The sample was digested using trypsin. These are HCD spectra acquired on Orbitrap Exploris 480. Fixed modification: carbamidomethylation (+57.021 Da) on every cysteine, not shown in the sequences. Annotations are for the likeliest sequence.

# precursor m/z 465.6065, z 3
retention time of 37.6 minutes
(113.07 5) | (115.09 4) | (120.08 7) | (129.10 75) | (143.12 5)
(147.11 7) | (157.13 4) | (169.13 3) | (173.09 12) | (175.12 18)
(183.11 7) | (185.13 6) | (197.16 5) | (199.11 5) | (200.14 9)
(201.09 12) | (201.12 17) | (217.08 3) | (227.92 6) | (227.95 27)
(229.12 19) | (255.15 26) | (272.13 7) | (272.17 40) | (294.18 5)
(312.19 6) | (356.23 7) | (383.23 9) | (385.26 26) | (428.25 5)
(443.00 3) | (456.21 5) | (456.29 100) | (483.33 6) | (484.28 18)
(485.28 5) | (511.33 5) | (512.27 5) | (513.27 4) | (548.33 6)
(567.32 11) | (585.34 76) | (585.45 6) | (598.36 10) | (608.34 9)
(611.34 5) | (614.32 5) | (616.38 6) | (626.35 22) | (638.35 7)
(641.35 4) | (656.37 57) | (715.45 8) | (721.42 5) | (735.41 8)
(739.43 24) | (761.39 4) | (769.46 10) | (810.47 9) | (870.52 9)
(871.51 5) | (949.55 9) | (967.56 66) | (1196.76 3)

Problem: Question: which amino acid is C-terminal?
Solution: Arginine, symbol R.

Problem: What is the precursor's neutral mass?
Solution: 1393.798 Da; that is (m/z − 1.00728) times 3.

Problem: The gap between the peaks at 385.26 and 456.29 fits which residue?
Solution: The gap equals 71.03 and corresponds to alanine (A), which has a residue mass of 71.04.

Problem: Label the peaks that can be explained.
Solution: 175.12 is y1, 272.17 is y2, 385.26 is y3, 456.29 is y4, 585.34 is y5, 656.37 is y6, 769.46 is y7, 967.56 is y9, 484.28 is y9++, 548.33 is y10++, 229.12 is b2, 428.25 is b4, 626.35 is b6, 739.43 is b7, 810.47 is b8, 255.15 is y2-NH3, 567.32 is y5-H2O, 949.55 is y9-H2O, 608.34 is b6-H2O, 721.42 is b7-H2O, 201.12 is a2, 598.36 is a6, 157.13 is internal LA-CO, 173.09 is internal AE-CO, 185.13 is internal LA, 199.11 is internal PT, 200.14 is internal AK, 201.09 is internal AE, 272.13 is internal AEA, 294.18 is internal PTL-H2O, 312.19 is internal PTL, 383.23 is internal PTLA, 512.27 is internal PTLAE

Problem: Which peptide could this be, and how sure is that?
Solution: LDAKPTLAEALPR
Est. probability: 0.99

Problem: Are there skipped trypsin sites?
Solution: Zero.

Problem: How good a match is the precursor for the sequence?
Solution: Against the calculated m/z of 465.6049, the error is +3.4 ppm.